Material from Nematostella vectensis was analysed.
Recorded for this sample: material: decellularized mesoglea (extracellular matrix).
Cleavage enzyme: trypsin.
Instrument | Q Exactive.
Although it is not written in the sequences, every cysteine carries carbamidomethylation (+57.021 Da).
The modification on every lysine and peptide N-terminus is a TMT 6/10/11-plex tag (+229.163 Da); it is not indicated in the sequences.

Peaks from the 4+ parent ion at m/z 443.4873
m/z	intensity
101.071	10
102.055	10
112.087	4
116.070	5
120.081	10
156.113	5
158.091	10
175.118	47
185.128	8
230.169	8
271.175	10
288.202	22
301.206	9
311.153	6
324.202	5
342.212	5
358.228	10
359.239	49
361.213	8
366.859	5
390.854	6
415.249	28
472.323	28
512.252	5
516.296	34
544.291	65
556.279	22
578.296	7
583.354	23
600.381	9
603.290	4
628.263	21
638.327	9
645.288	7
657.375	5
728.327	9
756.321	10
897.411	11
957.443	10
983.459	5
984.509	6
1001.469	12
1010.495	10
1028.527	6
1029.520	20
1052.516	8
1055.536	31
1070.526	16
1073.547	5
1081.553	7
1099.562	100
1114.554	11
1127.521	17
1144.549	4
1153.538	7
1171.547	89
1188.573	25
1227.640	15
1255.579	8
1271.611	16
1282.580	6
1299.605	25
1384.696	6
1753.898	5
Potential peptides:
1. AGGEILTFDQLALR plus a calcium ion in place of two protons (+37.947 Da), site not determined: 0.90
Protein match: Large ribosomal subunit protein uL15/eL18 domain-containing protein (NEMVEDRAFT_v1g236404, A7RJH9)
Position in protein: 116-129
Precursor neutral mass: 1769.920 Da
Peaks accounted for:
101.071 → Q immonium
102.055 → E immonium
112.087 → R-NH3 immonium
120.081 → F immonium
158.091 → y1-NH3+
175.118 → y1+
185.128 → internal-LA
230.169 → intact tag
271.175 → y2-NH3+
288.202 → y2+
301.206 → b1+
342.212 → y3-NH3+
358.228 → b2+
359.239 → y3+
415.249 → b3+
472.323 → y4+
516.296 → a4+
544.291 → b4+
583.354 → y5-NH3+
600.381 → y5+
657.375 → b5+
983.459 → y8-H2O+
1001.469 → y8+
1114.554 → y9+
1153.538 → b9-H2O+
1171.547 → b9+
1227.640 → y10+
1271.611 → a10+
1282.580 → b10-NH3+
1299.605 → b10+